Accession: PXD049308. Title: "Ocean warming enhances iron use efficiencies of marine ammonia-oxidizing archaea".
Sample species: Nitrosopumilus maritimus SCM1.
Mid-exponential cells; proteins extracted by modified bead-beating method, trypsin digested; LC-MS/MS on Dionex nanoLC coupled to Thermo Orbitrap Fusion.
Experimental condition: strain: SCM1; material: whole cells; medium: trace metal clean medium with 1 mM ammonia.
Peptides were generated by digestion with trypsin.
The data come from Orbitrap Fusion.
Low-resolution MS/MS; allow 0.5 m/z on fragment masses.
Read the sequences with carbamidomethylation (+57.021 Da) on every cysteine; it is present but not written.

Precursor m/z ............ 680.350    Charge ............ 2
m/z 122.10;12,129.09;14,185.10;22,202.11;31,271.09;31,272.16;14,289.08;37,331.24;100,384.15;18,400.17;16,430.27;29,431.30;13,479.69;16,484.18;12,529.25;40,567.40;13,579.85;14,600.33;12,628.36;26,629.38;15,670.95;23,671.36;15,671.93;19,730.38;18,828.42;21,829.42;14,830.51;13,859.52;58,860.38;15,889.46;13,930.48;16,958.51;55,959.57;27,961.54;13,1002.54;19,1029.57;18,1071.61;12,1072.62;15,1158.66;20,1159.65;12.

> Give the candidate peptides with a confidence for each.
SNSLVEYHVPSK (confidence 0.99)

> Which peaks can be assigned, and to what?
331.24 = y3 | 859.52 = y7 | 958.51 = y8 | 289.08 = b3 | 202.11 = b2 | 271.09 = b3-H2O | 430.27 = y4 | 959.57 = y8 M+1 | 185.10 = b2-NH3 | 1158.66 = y10 | 730.38 = y6 | 1029.57 = b9 | 384.15 = b4-H2O | 479.69 = y8²⁺ | 930.48 = b8 | 860.38 = y7 M+1 | 671.36 = prec-H2O²⁺ | 579.85 = y10²⁺ | 129.09 = y1-H2O | 567.40 = y5 | 1071.61 = y9 | 1159.65 = y10 M+1 | 484.18 = b5-NH3

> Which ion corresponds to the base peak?
m/z 331.24 represents y3, namely the last 3 residues (PSK), charge 1+.

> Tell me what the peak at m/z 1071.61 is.
That peak, m/z 1071.61, is y9: the last 9 residues (LVEYHVPSK), charge 1+.

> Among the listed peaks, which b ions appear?
b2, b3, b8 and b9.

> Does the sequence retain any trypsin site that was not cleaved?
There are none.